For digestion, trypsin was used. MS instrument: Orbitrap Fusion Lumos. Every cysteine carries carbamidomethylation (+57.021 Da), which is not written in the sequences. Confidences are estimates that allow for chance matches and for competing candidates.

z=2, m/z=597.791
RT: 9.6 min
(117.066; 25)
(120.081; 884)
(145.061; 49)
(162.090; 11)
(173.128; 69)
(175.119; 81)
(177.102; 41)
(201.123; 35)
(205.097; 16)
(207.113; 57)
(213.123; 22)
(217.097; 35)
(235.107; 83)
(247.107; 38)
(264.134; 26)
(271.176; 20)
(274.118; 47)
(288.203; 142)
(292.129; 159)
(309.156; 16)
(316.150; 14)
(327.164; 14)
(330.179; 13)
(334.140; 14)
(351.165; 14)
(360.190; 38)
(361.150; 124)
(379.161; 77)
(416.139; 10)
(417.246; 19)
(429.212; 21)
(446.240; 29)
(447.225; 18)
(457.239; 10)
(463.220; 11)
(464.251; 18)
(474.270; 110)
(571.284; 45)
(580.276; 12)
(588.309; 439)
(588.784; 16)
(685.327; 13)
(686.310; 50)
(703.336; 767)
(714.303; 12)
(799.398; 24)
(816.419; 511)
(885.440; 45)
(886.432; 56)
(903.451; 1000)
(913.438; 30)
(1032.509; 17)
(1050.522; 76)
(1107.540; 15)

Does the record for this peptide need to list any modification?
No.

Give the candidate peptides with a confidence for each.
SGFSLDNGELR (99%)

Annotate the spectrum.
y8	903.451
Imm-F	120.081
y6	703.336
y7	816.419
y5	588.309
b3	292.129
y2	288.203
b4-18	361.150
y4	474.270
int FS	235.107
y1	175.119
b4	379.161
y9	1050.522
int SL-28	173.128
int FS-28	207.113
y8-17	886.432
y6-17	686.310
b2	145.061
b3-18	274.118
y5-17	571.284
y8-18	885.440
int GF-28	177.102
int SL	201.123
int FS-18	217.097
a3	264.134
a2	117.066
y7-17	799.398
y2-17	271.176
y3	417.246
y9-18	1032.509
int GF	205.097
precursor-18^2+	588.784
y10	1107.540
int SLD	316.150
a4	351.165
y6-18	685.327
int FSLD	463.220
int DNGE	416.139
y4-17	457.239

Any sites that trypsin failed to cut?
None present.

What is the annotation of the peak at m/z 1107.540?
The m/z 1107.540 peak is y10, meaning the last 10 residues (GFSLDNGELR), charge 1+.

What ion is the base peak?
Identity of m/z 903.451: y8 - the last 8 residues (SLDNGELR), charge 1+.